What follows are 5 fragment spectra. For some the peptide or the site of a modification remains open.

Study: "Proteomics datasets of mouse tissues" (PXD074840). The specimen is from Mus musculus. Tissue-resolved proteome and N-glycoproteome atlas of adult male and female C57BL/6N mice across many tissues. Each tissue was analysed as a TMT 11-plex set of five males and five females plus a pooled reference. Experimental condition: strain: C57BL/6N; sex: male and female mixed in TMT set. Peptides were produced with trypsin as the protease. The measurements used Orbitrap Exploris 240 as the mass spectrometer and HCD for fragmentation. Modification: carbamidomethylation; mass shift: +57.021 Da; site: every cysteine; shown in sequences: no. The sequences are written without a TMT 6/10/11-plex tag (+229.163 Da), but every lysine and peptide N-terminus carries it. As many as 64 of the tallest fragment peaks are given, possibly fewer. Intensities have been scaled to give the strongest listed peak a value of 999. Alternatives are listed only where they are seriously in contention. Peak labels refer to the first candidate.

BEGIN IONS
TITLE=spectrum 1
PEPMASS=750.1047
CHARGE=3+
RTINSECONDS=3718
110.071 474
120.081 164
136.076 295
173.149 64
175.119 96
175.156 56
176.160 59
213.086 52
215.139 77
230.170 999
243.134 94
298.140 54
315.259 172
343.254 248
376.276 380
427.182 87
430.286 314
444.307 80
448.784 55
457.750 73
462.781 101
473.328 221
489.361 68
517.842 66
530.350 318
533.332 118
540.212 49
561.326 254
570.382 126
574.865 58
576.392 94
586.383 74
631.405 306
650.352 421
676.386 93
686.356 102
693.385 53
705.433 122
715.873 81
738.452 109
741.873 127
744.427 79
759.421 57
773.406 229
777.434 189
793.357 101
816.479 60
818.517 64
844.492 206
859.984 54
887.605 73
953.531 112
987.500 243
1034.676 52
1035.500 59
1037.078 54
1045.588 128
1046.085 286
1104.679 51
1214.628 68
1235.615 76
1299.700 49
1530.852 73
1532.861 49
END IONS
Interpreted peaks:
376.28	y1+
473.33	y2+
530.35	y3+
887.61	y4+
444.31	y4++
1034.68	y5+
517.84	y5++
574.87	y6++
631.41	y7++
738.45	y9++
844.49	y11++
953.53	y13++
343.25	b1+
430.29	b2+
561.33	b3+
773.41	b5+
987.50	b7+
1214.63	b9+
859.98	b11++
315.26	a1+
533.33	a3+
744.43	precursor-NH3+++
213.09	int(PD)
427.18	int(PDVD)
120.08	Imm-F
230.17	tag ion
Peptide candidates:
1. ISMPDVDLNFKGPK (0.99)
PTMs: only the fixed ones | Protein: AHNAK nucleoprotein (Ahnak, E9Q616) | Protein's organism: Mus musculus | Residues the ladder does not order: P4-D5, V6-D7

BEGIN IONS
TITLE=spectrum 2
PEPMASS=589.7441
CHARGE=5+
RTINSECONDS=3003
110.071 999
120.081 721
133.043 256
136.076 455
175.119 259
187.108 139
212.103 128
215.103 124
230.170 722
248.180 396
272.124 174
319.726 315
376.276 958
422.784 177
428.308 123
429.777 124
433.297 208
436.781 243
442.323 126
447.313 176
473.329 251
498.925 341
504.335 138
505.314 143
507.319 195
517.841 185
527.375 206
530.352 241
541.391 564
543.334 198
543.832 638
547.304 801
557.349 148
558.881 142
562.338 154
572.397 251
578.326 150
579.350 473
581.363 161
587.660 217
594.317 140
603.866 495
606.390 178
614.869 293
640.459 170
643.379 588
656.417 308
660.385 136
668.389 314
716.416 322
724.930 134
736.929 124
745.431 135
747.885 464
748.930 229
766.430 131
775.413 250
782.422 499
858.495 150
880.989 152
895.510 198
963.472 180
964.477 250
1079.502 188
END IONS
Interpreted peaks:
376.28	y1+
473.33	y2+
530.35	y3+
517.84	y5++
603.87	y7++
668.39	y8++
724.93	y9++
429.78	b4++
543.83	b6++
579.35	b7++
614.87	b8++
643.38	b9++
748.93	b11++
716.42	y9-NH3++
736.93	precursor++++
120.08	Imm-F
230.17	tag ion
Peptide candidates:
1. VKGDLDAAGPNLEGDFKGPK (0.99)
PTMs: only the fixed ones | Protein: AHNAK nucleoprotein (Ahnak, E9Q616) | Protein's organism: Mus musculus | Residues the ladder does not order: V1-D4, L5-D6, P10-N11, G14-D15, F16-K17

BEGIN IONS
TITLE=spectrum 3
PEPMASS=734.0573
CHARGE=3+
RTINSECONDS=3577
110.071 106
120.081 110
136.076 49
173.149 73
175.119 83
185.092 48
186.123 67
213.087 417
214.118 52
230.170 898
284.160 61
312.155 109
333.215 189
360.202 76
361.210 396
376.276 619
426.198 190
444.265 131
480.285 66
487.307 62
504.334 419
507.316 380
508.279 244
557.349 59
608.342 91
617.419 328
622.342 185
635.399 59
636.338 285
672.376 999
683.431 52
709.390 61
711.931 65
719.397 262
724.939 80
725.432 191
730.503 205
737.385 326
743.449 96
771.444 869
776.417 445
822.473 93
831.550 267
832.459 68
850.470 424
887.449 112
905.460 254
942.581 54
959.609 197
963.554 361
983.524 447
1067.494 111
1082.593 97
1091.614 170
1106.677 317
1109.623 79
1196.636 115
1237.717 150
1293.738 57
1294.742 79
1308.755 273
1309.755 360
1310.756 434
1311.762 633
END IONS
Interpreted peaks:
376.28	y1+
507.32	y2+
622.34	y3+
719.40	y4+
360.20	y4++
776.42	y5+
905.46	y6+
444.27	b2+
557.35	b3+
672.38	b4+
771.44	b5+
983.52	b7+
1082.59	b8+
1196.64	b9+
887.45	y6-H2O+
743.45	a5+
312.16	int(DVP)
426.20	int(PDVN)
230.17	tag ion
Peptide candidates:
1. VDIDVPDVNVEGPDMK (0.99)
PTMs: only the fixed ones | Protein: AHNAK nucleoprotein (Ahnak, E9Q616) | Protein's organism: Mus musculus | Residues the ladder does not order: V1-D2, P6-D7

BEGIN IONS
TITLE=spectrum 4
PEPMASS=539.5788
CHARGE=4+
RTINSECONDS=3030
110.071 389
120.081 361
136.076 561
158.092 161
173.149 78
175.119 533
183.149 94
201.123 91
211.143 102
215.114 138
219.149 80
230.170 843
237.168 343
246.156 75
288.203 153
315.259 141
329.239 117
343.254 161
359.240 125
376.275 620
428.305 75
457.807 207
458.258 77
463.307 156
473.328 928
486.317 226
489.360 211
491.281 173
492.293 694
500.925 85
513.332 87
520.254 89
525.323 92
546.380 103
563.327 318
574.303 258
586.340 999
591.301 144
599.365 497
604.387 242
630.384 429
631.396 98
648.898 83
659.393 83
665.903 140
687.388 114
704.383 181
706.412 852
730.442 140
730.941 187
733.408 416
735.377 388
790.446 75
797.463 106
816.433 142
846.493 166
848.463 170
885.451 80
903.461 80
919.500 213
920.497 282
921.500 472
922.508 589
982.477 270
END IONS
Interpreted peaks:
376.28	y1+
473.33	y2+
237.17	y2++
631.40	y4+
329.24	b1+
457.81	b4++
486.32	b5++
599.37	b7++
648.90	b8++
706.41	b9++
797.46	b11-H2O++
230.17	tag ion
Peptide candidates:
1. VDLKGPEVDISAPK (0.99)
PTMs: only the fixed ones | Protein: AHNAK nucleoprotein (Ahnak, E9Q616) | Protein's organism: Mus musculus | Residues the ladder does not order: D2-K4, P6-E7, S11-A12
Probably co-isolated: IGADFLGR [z=2] - y1+ 175.12, y4+ 492.29, b4+ 586.34, b5+ 733.41, y7+ 735.38, b6+ 846.49

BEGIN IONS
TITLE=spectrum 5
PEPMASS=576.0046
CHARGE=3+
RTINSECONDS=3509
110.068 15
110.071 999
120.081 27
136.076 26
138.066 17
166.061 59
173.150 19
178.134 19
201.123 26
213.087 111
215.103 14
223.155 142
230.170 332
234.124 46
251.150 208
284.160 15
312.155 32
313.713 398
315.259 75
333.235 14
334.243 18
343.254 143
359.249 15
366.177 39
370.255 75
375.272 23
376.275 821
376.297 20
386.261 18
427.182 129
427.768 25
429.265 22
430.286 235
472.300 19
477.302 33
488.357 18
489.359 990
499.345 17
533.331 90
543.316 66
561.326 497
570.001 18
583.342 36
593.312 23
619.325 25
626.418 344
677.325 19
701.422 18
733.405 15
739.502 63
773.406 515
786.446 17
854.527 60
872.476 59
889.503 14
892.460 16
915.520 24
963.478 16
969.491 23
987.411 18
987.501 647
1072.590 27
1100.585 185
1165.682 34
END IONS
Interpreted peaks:
376.28	y1+
489.36	y2+
626.42	y3+
313.71	y3++
739.50	y4+
370.26	y4++
854.53	y5+
427.77	y5++
477.30	y6++
1165.68	y8+
583.34	y8++
343.25	b1+
430.29	b2+
561.33	b3+
773.41	b5+
872.48	b6+
987.50	b7+
1100.59	b8+
619.33	b9++
359.25	y1-NH3+
543.32	b3-H2O+
969.49	b7-H2O+
315.26	a1+
533.33	a3+
1072.59	a8+
570.00	precursor-H2O+++
213.09	int(PD)
215.10	int(DV)
223.16	int(LH-CO)
251.15	int(LH)
312.16	int(PDV)
366.18	int(DLH)
427.18	int(PDVD)
677.33	int(PDVDLH)
110.07	Imm-H
230.17	tag ion
Peptide candidates:
1. ISMPDVDLHIK (0.50)
2. ISMPDVDLHLK (0.50)